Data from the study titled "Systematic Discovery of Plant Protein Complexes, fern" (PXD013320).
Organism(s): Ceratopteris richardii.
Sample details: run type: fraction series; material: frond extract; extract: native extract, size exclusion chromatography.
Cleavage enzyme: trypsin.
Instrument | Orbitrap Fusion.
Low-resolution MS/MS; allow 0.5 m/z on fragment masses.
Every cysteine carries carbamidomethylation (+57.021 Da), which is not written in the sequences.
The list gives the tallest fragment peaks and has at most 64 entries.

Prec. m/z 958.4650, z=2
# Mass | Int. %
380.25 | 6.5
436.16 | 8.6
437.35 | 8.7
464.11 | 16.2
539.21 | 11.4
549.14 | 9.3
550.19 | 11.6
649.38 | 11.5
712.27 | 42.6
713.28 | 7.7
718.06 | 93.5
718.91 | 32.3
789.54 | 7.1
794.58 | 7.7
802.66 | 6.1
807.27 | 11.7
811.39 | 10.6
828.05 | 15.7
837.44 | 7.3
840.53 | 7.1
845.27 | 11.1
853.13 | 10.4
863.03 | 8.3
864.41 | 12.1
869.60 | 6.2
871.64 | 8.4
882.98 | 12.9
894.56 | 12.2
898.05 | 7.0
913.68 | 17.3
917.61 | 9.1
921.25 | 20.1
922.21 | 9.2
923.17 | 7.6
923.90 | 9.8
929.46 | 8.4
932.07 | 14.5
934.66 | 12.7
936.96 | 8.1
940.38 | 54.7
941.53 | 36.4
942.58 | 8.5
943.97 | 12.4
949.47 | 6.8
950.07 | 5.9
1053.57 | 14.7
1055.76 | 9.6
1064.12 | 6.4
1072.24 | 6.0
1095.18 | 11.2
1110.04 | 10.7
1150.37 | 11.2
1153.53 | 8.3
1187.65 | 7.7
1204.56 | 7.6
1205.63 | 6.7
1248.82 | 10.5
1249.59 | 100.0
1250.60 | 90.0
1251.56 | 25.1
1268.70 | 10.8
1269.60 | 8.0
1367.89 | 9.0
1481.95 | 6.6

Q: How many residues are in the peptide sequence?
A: 17 residues.

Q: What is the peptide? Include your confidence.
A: (pyro)-QTGPDGKPVNQVYLCEK - 99%

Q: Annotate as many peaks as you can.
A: y3 at 436.16, y4 at 549.14, y5 at 712.27, y6 at 811.39, y8 at 1053.57, y10 at 1249.59, y12++ at 718.06, b6 at 539.21, b12 at 1204.56, b13 at 1367.89, b5-H2O at 464.11, b7-H2O at 649.38, b9-H2O at 845.27, b12-NH3 at 1187.65, y5 isotope at 713.28, b12 isotope at 1205.63, y10 isotope at 1250.60

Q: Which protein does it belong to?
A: Succinate--CoA ligase [ADP-forming] subunit beta, mitochondrial (KP509_13G077600, A0A8T2TJ41), residues 121 to 137.

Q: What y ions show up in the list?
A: y3, y4, y5, y6, y8, y10 and y12.